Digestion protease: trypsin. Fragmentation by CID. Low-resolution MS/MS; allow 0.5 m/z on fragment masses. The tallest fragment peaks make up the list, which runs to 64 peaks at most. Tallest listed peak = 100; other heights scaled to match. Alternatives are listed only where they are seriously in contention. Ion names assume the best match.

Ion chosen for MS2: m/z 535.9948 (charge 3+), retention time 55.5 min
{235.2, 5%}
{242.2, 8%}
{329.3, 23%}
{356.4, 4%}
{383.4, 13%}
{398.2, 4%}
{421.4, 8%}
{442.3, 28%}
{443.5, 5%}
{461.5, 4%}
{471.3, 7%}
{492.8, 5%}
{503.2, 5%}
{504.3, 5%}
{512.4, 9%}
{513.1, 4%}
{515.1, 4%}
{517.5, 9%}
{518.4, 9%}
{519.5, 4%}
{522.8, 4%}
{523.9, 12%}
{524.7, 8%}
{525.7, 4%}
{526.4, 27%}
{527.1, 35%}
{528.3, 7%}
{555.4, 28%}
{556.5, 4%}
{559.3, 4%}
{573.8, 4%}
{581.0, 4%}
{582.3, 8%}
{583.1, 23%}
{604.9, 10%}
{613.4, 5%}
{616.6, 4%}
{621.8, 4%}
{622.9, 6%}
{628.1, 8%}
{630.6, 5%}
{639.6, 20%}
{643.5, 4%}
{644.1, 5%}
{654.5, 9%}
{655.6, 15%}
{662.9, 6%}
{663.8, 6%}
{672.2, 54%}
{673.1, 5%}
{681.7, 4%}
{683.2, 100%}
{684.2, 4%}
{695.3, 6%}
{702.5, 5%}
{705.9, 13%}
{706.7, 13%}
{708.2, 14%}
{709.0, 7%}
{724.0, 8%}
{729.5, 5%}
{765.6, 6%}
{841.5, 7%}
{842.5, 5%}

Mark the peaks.
329.3 -> y3, 442.3 -> y4, 555.4 -> y5, 765.6 -> y7, 383.4 -> y7²⁺, 604.9 -> y11²⁺, 654.5 -> y12²⁺, 683.2 -> y13²⁺, 242.2 -> b2, 841.5 -> b8, 421.4 -> b8²⁺, 526.4 -> b10²⁺, 583.1 -> b11²⁺, 639.6 -> b12²⁺, 517.5 -> b10-H2O²⁺, 443.5 -> y4 13C, 556.5 -> y5 13C

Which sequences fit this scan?
1. LQGVLKSDPLLLPGR, high

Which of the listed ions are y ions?
y3, y4, y5, y7, y11, y12 and y13.

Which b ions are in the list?
b2, b8, b10, b11 and b12.

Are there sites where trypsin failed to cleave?
Uncut after K6; total 1.